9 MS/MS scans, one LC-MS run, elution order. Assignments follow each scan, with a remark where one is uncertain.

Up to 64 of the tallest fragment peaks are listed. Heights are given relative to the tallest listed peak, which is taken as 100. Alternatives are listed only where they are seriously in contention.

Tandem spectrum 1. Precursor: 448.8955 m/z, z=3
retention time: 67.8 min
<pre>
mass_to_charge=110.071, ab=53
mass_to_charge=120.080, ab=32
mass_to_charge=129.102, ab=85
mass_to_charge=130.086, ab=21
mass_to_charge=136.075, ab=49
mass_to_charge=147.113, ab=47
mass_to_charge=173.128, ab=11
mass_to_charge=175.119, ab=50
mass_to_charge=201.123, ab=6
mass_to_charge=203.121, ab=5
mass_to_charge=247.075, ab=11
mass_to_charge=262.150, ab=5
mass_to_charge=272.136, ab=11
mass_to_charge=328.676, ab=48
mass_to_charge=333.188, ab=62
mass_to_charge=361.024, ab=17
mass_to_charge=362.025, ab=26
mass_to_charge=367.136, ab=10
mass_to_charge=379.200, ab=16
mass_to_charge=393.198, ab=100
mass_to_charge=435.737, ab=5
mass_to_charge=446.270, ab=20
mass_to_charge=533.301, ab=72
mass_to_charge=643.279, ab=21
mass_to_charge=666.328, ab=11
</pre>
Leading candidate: YLHNDPASLASR with an M+1 precursor
Confidence: near certain
Calculated monoisotopic mass: 1342.6630 Da; Taxon: Pseudomonas putida; Neutral mass: 1343.665 Da (M+1 peak)
Peaks accounted for:
* 110.071 = Imm-H
* 136.075 = Imm-Y
* 173.128 = internal SL-CO
* 175.119 = y(1)
* 201.123 = internal SL
* 262.150 = y(2)
* 333.188 = y(3)
* 367.136 = internal HND
* 446.270 = y(4)
* 533.301 = y(5)
* 643.279 = b(5)

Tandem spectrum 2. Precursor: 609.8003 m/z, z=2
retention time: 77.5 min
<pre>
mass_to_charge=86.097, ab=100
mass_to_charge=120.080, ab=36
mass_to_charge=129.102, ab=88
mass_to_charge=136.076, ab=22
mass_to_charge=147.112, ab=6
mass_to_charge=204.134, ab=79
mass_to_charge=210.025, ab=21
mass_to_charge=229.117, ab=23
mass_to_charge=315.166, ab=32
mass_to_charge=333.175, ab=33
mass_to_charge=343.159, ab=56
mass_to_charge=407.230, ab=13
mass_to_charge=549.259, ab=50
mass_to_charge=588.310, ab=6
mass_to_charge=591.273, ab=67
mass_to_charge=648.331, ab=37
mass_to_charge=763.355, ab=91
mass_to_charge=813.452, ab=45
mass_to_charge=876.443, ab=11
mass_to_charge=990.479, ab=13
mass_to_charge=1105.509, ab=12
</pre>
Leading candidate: IDNLDVSSQ[Deamidated]AR
Confidence: very likely
Calculated monoisotopic mass: 1217.5888 Da; Taxon: Pseudomonas putida; Neutral mass: 1217.586 Da
Peaks accounted for:
* 86.097 = Imm-L/I
* 229.117 = b(2)
* 315.166 = a(3)
* 343.159 = b(3)
* 549.259 = y(5)
* 648.331 = y(6)
* 763.355 = y(7)
* 876.443 = y(8)
* 990.479 = y(9)
* 1105.509 = y(10)

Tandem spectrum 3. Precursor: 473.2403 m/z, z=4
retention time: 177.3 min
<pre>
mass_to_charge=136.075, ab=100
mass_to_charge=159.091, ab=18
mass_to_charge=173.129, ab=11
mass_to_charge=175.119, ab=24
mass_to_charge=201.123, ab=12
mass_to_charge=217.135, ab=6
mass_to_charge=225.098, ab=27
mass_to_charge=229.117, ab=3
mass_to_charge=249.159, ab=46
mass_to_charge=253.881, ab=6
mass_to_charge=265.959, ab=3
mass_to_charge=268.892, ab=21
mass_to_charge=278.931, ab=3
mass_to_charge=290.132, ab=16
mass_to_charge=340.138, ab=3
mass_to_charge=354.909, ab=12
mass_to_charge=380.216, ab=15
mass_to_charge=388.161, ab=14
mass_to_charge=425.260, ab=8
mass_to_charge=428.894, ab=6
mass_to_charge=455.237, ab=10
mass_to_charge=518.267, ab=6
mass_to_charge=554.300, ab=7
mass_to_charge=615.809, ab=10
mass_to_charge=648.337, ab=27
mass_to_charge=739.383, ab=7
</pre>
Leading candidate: YLMWKDLAENAEHLR with an M+1 precursor
Confidence: very likely
Calculated monoisotopic mass: 1887.9302 Da; Taxon: Pseudomonas putida; Neutral mass: 1888.932 Da (M+1 peak)
Peaks accounted for:
* 136.075 = Imm-Y
* 159.091 = Imm-W
* 175.119 = y(1)
* 201.123 = internal DL-CO
* 229.117 = internal DL
* 249.159 = a(2)
* 425.260 = y(3)
* 518.267 = y(9)-NH3++
* 554.300 = y(4)
* 648.337 = y(11)++
* 739.383 = y(6)

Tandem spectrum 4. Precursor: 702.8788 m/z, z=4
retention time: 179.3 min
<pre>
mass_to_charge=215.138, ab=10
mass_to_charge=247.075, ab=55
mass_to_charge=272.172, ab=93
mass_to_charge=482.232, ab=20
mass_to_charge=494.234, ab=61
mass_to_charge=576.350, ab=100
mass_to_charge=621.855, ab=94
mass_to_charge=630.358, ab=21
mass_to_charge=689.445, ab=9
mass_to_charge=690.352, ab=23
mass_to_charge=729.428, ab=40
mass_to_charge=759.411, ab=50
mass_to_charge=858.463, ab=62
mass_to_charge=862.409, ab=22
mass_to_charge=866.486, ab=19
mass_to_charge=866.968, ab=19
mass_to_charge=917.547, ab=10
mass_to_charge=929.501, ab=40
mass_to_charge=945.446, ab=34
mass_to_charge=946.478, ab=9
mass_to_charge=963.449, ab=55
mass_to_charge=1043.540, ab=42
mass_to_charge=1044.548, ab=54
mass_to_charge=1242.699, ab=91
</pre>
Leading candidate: DIHGAPVGDTLTLSSTPEVEVLPGFKK with an M+1 precursor
Confidence: very likely
Calculated monoisotopic mass: 2806.4753 Da; Taxon: Pseudomonas putida; Neutral mass: 2807.486 Da (M+1 peak)
Peaks accounted for:
* 215.138 = internal TL
* 482.232 = b(10)++
* 494.234 = b(5)
* 576.350 = y(5)
* 621.855 = y(11)++
* 689.445 = y(6)
* 690.352 = b(7)
* 759.411 = y(14)++
* 862.409 = b(9)
* 866.486 = y(16)++
* 917.547 = y(8)
* 945.446 = b(10)-H2O
* 963.449 = b(10)
* 1242.699 = y(11)

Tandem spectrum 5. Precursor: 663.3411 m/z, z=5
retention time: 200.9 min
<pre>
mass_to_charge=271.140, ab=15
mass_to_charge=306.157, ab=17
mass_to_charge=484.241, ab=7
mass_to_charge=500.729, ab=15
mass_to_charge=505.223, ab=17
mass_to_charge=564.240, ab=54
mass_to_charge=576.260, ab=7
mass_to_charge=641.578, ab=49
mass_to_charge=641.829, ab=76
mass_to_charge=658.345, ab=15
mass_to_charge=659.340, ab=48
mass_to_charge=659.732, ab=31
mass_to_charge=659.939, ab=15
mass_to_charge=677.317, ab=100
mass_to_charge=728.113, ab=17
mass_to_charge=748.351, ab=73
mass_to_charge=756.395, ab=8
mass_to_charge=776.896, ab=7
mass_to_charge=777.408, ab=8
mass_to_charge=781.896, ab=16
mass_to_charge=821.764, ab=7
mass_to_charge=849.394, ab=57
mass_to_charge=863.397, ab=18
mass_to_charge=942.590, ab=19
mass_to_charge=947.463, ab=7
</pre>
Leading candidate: STTLKEASEVTNKEGTLAHTLVHDALEEMR with an M+2 precursor
Confidence: very likely
Calculated monoisotopic mass: 3309.6511 Da; Taxon: Pseudomonas putida; Neutral mass: 3311.669 Da (M+2 peak)
Peaks accounted for:
* 306.157 = y(2)
* 484.241 = y(12)+++
* 500.729 = y(8)++
* 564.240 = y(4)
* 659.340 = prec-H2O^5
* 677.317 = y(5)
* 748.351 = y(6)
* 863.397 = y(7)
* 947.463 = b(9)

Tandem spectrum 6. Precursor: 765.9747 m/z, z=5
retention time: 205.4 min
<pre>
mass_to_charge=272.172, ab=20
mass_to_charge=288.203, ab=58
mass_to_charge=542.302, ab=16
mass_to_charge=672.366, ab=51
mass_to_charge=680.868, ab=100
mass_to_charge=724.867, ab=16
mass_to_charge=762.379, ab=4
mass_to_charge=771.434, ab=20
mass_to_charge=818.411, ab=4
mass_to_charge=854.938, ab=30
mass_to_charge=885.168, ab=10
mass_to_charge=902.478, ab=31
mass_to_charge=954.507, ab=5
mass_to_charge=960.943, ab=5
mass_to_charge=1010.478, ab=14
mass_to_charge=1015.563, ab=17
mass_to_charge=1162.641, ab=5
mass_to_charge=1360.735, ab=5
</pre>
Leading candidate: FLGEHWAC[Carbamidomethyl]ELQHSPLDVVAWHGSNVPYKYDLR with an M+2 precursor
Confidence: toss-up
Neutral mass: 3824.837 Da (M+2 peak)
Peaks accounted for:
* 288.203 = y(2)
* 724.867 = y(12)++
* 818.411 = y(21)+++
* 954.507 = y(7)
* 960.943 = b(16)++
* 1010.478 = b(17)++

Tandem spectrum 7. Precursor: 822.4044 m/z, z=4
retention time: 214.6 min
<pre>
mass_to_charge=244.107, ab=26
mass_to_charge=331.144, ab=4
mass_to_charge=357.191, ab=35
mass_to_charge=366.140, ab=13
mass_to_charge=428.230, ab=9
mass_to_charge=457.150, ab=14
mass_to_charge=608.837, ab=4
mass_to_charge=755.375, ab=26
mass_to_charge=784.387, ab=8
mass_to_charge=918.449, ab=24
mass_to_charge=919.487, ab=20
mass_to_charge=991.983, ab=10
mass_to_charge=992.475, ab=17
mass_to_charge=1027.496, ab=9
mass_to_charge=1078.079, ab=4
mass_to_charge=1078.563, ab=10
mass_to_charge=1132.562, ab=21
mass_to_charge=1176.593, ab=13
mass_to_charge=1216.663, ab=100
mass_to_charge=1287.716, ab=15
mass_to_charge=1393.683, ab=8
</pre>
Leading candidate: EQC[Carbamidomethyl]GLLAYSPLAFGMLSGKYENGARPDNAR with an M+1 precursor
Confidence: toss-up
Other contenders: EQC[Carbamidomethyl]GLLAYSPLAFGMLSGKYENGARPENGR with an M+1 precursor - long shot
More than one sequence is compatible with the scan.
Neutral mass: 3285.588 Da (M+1 peak)
Peaks accounted for under the best match:
* 331.144 = internal C[Carbamidomethyl]GL
* 457.150 = b(4)-H2O
* 755.375 = y(21)+++
* 784.387 = y(22)+++
* 918.449 = y(17)++
* 991.983 = y(18)++
* 1027.496 = y(19)++
* 1132.562 = y(21)++

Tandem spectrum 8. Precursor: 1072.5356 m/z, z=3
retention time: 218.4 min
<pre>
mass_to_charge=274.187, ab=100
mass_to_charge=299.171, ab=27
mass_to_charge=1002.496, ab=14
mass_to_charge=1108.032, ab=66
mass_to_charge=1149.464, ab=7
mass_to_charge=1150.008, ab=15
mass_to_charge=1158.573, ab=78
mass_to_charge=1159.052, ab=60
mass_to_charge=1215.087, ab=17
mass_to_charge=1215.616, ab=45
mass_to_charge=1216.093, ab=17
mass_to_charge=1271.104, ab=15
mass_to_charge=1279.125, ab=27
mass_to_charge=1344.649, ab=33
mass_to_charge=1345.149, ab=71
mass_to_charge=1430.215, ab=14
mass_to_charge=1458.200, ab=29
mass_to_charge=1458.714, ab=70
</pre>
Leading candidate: NAIGGLMQLTPDMATVQQADGQWRELDVR with an M+2 precursor
Confidence: very likely
Calculated monoisotopic mass: 3212.5707 Da; Taxon: Pseudomonas putida; Neutral mass: 3214.585 Da (M+2 peak)
Peaks accounted for:
* 274.187 = y(2)
* 299.171 = b(3)
* 1108.032 = y(19)++
* 1158.573 = y(20)++
* 1215.087 = y(21)++
* 1279.125 = y(22)++
* 1344.649 = y(11)
* 1458.200 = y(26)++
* 1458.714 = y(26)++ M+1

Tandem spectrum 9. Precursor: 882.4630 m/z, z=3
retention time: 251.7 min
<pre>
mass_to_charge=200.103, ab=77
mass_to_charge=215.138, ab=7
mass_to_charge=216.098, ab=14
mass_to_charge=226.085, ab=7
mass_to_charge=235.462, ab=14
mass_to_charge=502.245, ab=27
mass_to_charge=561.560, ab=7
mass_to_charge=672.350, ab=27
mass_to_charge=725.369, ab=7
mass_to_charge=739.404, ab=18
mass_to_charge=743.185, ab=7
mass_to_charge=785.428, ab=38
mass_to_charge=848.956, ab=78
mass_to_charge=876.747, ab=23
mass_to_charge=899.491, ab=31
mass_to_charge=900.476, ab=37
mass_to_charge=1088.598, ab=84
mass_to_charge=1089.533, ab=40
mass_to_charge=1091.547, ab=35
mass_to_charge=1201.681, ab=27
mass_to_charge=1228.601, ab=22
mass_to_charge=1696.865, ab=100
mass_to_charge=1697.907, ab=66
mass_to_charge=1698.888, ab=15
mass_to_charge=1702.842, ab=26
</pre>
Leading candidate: GLFVKELETALLDNEADIAVHSMK with an M+2 precursor
Confidence: very likely
Calculated monoisotopic mass: 2642.3626 Da; Taxon: Pseudomonas putida; Neutral mass: 2644.367 Da (M+2 peak)
Peaks accounted for:
* 502.245 = y(4)
* 672.350 = y(6)
* 785.428 = y(7)
* 899.491 = b(8)-NH3
* 1088.598 = b(10)
* 1201.681 = b(11)

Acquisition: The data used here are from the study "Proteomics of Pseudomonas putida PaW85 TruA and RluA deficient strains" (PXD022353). Sample source (organism): Pseudomonas putida KT2440. Sample details: strain: PaW85 (KT2440 isogenic); material: whole cells; genotype: truA deletion; medium: M9 glucose + casamino acids; time: mid-log phase. The protein sample was treated with trypsin for digestion. MS instrument: LTQ Orbitrap XL.